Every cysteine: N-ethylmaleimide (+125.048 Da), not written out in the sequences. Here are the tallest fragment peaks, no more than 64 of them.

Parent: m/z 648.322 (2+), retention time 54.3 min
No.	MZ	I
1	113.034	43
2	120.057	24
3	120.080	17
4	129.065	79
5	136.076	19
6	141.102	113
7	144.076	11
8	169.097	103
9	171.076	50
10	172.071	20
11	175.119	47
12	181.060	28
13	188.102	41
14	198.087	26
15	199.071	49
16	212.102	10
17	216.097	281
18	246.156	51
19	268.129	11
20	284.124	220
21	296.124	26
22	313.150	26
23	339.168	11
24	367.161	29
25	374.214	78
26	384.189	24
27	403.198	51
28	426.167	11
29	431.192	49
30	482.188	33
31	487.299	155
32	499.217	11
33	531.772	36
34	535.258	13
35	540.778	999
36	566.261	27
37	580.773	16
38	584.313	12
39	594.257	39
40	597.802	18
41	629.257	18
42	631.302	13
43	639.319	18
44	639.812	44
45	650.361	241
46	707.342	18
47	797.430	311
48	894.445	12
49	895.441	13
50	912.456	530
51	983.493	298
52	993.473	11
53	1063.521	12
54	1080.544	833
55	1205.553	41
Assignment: TNPADFYLQAR
Assignment confidence: 99%
Modifications: none; Molecular formula: C58H86N16O18; Theoretical neutral mass: 1294.6306 Da; Explained intensity: 91%; Bonds covered: 10 of 10; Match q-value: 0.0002; Measured neutral mass: 1294.629 Da; Residues whose order the peaks leave open: none
Peak assignments:
m/z 120.080: imm(F)
m/z 136.076: imm(Y)
m/z 141.102: int. PA-CO
m/z 169.097: int. PA
m/z 175.119: y1
m/z 188.102: a2
m/z 198.087: b2-H2O
m/z 199.071: b2-NH3
m/z 212.102: int. NP
m/z 216.097: b2
m/z 246.156: y2
m/z 284.124: int. PAD
m/z 296.124: b3-NH3
m/z 313.150: b3
m/z 367.161: b4-NH3
m/z 374.214: y3
m/z 384.189: b4
m/z 426.167: int. DFY
m/z 431.192: int. PADF
m/z 482.188: b5-NH3
m/z 487.299: y4
m/z 499.217: b5
m/z 531.772: y9-H2O²⁺
m/z 540.778: y9²⁺
m/z 594.257: int. PADFY
m/z 597.802: y10²⁺
m/z 629.257: b6-NH3
m/z 639.319: parent-H2O²⁺
m/z 639.812: parent-NH3²⁺
m/z 650.361: y5
m/z 707.342: int. PADFYL
m/z 797.430: y6
m/z 894.445: y7-H2O
m/z 895.441: y7-H2O iso1
m/z 912.456: y7
m/z 983.493: y8
m/z 1063.521: y9-NH3
m/z 1080.544: y9

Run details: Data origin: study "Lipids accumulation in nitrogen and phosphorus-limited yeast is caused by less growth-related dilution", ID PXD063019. Organisms in this study: Yarrowia lipolytica and Rhodotorula toruloides. Sample conditions: strain: IFO0880; material: cells; method: label-free data-dependent acquisition, Orbitrap Fusion Lumos. Protease: trypsin. Fragmentation used: HCD.